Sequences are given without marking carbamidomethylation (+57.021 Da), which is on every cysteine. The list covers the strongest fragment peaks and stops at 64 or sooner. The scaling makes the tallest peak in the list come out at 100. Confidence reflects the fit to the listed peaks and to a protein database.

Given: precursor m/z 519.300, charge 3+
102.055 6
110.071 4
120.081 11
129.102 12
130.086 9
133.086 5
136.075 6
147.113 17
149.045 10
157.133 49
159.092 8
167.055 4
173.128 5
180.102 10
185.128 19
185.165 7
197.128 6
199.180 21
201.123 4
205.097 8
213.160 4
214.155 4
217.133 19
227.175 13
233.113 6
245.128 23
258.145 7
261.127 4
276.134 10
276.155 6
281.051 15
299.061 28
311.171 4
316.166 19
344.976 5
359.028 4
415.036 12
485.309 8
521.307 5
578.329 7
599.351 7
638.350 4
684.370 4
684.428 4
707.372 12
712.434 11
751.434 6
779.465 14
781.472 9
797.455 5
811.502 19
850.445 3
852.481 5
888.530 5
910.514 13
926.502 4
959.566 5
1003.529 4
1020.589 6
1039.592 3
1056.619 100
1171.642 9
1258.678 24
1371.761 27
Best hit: ALLSDPAFRPLVEK
Confidence: near certain
PTMs: none; Calculated monoisotopic mass: 1554.8770 Da; Share of listed intensity explained: 53%; Measured neutral mass: 1554.878 Da
Peak labels:
mz,ion
1056.619,y9
157.133,a2
1371.761,y12
1258.678,y11
199.180,internal LL-CO
185.128,b2
316.166,internal PAF
147.113,y1
227.175,internal LL
129.102,y1-H2O
120.081,Imm-F
130.086,y1-NH3
1171.642,y10
258.145,y2-H2O
185.165,internal LV-CO
276.155,y2
102.055,Imm-E
959.566,y8
888.530,y7
173.128,internal LS-CO
201.123,internal LS
213.160,internal LV
1039.592,y9-NH3

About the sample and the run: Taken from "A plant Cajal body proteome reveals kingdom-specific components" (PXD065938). Species: Nicotiana benthamiana. Recorded for this sample: material: leaf nuclear fractions and isolated Cajal bodies; extract: fluorescence-activated sorted nuclei and particles, crosslink reversed; method: label-free, Orbitrap Exploris 480, top20 HCD; pooled peak list. The protease here was trypsin. Processing: isotope clusters collapsed and converted to charge 1; other peaks left as measured.